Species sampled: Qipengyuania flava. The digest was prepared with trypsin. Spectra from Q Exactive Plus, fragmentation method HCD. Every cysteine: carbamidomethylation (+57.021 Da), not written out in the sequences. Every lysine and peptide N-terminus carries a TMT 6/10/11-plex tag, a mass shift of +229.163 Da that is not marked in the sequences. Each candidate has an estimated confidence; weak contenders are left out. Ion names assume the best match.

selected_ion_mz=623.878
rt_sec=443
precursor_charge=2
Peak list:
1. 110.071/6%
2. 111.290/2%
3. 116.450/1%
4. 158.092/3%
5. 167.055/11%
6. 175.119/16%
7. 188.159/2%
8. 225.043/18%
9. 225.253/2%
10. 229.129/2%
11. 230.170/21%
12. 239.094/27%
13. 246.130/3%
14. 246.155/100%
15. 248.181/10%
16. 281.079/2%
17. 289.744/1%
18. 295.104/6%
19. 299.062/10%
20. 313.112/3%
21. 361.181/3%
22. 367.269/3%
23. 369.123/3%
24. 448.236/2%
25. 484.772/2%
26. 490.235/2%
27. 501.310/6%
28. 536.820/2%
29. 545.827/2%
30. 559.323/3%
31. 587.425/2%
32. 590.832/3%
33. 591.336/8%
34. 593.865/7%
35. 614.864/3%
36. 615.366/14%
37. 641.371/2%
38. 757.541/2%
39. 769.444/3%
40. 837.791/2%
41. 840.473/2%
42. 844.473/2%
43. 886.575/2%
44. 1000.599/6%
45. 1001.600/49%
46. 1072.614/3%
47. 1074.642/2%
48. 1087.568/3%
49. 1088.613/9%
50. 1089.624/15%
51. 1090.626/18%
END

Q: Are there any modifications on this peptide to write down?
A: No modification to report.

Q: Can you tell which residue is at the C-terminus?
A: Arginine (R)

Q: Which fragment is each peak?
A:
y1-NH3: 158.092
y1: 175.119
y2-NH3: 229.129
tag ion: 230.170
y2: 246.155
y3: 361.181
y4: 490.235
b5++: 501.310
b6++: 536.820
b1: 587.425
precursor-H2O++: 614.864
precursor-NH3++: 615.366
b3: 757.541
b4: 886.575
b5: 1001.600

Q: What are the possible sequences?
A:
* KAVEDAR - near certain, 98%

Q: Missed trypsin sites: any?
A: Missed cleavage count: 1; located after K1.

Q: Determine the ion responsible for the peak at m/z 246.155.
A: For m/z 246.155, the assignment is y2: the last 2 residues (AR), charge 1+.

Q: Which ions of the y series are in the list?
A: y1, y2, y3 and y4.

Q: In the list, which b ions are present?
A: b1, b3, b4, b5 and b6.